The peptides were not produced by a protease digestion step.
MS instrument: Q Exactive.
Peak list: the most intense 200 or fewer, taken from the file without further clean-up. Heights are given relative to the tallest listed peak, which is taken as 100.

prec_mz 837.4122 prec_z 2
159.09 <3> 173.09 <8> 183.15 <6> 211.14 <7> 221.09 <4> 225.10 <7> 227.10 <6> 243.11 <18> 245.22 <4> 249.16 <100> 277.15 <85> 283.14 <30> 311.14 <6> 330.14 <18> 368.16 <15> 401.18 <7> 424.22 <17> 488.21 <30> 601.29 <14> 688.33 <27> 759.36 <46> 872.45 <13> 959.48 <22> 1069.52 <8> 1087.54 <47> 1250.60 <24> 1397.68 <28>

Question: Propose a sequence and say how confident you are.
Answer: YIFYGASIASLSASHS
Confidence: very strong

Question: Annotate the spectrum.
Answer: 243.11 is y2, 330.14 is y3, 401.18 is y4, 488.21 is y5, 601.29 is y6, 688.33 is y7, 759.36 is y8, 872.45 is y9, 959.48 is y10, 1087.54 is y12, 1250.60 is y13, 1397.68 is y14, 277.15 is b2, 424.22 is b3, 225.10 is y2-H2O, 1069.52 is y12-H2O, 249.16 is a2, 221.09 is YG internal, 283.14 is FY-CO internal, 311.14 is FY internal, 368.16 is FYG internal